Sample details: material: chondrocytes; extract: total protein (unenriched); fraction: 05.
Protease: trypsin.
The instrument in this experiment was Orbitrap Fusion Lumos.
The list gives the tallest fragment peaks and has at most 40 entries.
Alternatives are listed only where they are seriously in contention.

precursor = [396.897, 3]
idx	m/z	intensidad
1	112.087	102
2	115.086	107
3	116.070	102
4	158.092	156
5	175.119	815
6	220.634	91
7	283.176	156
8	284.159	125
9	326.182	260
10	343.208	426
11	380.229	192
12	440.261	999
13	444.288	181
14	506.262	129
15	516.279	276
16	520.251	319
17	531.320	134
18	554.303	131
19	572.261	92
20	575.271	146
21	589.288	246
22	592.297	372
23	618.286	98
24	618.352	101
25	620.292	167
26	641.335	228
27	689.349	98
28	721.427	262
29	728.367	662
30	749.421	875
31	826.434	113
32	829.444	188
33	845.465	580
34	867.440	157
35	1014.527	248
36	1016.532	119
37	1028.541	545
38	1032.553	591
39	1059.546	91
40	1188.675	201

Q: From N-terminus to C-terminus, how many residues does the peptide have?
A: Peptide length = 8 residues.

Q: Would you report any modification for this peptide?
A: Yes. What should be reported: a TMTpro tag on the N-terminus.

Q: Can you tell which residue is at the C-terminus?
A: Arginine, i.e. R.

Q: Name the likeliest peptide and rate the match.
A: (tmtpro)-RSSNPPAR (near certain)

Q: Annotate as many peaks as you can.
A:
112.087,immonium R-NH3
158.092,y1-NH3
175.119,y1
220.634,y4++
326.182,y3-NH3
343.208,y3
440.261,y4
531.320,b2-NH3
554.303,y5
618.352,b3-NH3
641.335,y6
721.427,a4
728.367,y7
749.421,b4
829.444,b5-NH3
1188.675,p

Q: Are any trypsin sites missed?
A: 1 skipped, after R1.

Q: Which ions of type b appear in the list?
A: b4.